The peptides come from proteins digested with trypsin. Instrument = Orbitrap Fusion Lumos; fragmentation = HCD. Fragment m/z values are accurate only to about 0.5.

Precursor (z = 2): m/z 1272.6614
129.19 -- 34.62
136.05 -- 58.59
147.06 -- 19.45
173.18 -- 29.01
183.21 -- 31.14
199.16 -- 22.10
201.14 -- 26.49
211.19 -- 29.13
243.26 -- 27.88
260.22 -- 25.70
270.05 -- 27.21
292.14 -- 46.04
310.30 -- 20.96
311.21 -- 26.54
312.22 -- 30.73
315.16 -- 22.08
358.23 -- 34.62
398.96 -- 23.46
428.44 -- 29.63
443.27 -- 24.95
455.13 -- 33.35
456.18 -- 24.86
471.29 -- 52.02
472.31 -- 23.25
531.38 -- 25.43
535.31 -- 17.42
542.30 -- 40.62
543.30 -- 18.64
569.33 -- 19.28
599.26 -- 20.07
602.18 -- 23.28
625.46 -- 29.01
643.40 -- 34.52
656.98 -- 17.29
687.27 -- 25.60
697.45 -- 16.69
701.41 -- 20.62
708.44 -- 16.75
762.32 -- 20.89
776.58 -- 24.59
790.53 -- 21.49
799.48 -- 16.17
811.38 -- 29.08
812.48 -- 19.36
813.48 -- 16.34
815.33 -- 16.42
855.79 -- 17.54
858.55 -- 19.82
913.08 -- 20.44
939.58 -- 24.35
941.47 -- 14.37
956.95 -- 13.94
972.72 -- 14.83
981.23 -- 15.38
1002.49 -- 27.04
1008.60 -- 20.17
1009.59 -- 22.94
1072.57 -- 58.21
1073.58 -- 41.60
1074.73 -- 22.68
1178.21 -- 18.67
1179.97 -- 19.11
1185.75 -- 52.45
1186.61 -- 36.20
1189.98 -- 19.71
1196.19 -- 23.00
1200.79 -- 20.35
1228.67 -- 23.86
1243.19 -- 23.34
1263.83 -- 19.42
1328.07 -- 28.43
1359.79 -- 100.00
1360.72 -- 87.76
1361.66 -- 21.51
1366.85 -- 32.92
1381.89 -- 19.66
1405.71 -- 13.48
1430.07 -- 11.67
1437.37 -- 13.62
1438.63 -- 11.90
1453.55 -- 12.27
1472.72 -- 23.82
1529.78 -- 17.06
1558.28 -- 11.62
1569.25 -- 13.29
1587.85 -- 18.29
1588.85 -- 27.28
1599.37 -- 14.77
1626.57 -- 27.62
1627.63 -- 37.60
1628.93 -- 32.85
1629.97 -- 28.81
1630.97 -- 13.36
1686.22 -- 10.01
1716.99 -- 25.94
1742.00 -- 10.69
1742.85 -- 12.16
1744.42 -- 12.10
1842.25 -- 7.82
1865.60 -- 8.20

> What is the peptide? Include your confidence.
(pyro)-QVFLATWKDIPNENELQFQIK
Est. probability: 0.99

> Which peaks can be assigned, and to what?
129.19 (y1-H2O) | 147.06 (y1) | 183.21 (a2) | 211.19 (b2) | 243.26 (y2-NH3) | 260.22 (y2) | 358.23 (b3) | 443.27 (a4) | 471.29 (b4) | 535.31 (y4) | 542.30 (b5) | 543.30 (b5 isotope) | 625.46 (b6-H2O) | 643.40 (b6) | 776.58 (y6) | 811.38 (b7-H2O) | 858.55 (y14++) | 939.58 (b8-H2O) | 1072.57 (b9) | 1073.58 (b9 isotope) | 1185.75 (b10) | 1186.61 (b10 isotope) | 1263.83 (precursor-H2O++) | 1359.79 (y11) | 1360.72 (y11 isotope) | 1472.72 (y12) | 1587.85 (y13)

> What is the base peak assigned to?
The ion observed at m/z 1359.79 is y11. It represents the last 11 residues (PNENELQFQIK), charge 1+.

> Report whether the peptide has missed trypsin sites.
n = 1; after K8.

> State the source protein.
AP-2 complex subunit beta (Ap2b1, Q9DBG3), residues 835 to 855.